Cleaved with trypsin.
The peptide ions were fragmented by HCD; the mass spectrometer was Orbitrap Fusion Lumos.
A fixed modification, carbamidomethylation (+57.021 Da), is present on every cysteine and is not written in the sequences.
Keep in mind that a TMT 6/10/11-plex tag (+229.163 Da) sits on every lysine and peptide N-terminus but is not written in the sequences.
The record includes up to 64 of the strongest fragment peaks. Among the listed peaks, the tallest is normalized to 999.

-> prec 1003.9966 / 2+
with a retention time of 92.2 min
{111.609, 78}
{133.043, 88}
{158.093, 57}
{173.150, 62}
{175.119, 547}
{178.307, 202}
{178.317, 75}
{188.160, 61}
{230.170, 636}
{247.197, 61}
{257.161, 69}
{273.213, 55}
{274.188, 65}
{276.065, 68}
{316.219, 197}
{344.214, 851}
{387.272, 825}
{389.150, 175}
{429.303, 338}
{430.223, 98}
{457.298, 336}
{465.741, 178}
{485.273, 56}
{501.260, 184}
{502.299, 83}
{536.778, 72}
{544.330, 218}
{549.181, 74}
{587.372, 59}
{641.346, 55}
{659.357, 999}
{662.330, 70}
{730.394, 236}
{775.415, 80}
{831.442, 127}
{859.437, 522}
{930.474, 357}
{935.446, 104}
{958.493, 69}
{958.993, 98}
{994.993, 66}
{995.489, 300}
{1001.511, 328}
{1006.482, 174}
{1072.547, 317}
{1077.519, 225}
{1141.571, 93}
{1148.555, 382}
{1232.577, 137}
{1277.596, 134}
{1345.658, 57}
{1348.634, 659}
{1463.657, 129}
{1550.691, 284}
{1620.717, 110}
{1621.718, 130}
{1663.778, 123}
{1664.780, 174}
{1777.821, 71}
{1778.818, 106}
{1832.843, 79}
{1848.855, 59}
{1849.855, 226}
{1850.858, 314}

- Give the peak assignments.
  175.119 [y1+], 274.188 [y2+], 387.272 [y3+], 502.299 [y4+], 662.330 [y5+], 775.415 [y6+], 935.446 [y7+], 1006.482 [y8+], 1077.519 [y9+], 1148.555 [y10+], 1277.596 [y11+], 1348.634 [y12+], 1463.657 [y13+], 1550.691 [y14+], 1663.778 [y15+], 344.214 [b1+], 457.298 [b2+], 544.330 [b3+], 659.357 [b4+], 730.394 [b5+], 859.437 [b6+], 930.474 [b7+], 1001.511 [b8+], 1072.547 [b9+], 1232.577 [b10+], 1345.658 [b11+], 1620.717 [b13+], 158.093 [y1-NH3+], 257.161 [y2-NH3+], 485.273 [y4-NH3+], 641.346 [b4-H2O+], 316.219 [a1+], 429.303 [a2+], 831.442 [a6+], 994.993 [precursor-H2O++], 995.489 [precursor-NH3++], 276.065 [internal CD], 389.150 [internal LCD], 549.181 [internal CLCD], 133.043 [immonium C(cam)], 230.170 [whole tag], 1621.718 [b13+ M+1], 1664.780 [y15+ M+1]

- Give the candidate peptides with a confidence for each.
  NLSDAEAAACLCDLVR - firm

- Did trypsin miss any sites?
  Zero missed sites.

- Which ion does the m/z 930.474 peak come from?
  m/z 930.474 is identified as b7+, representing the first 7 residues (NLSDAEA), charge 1+.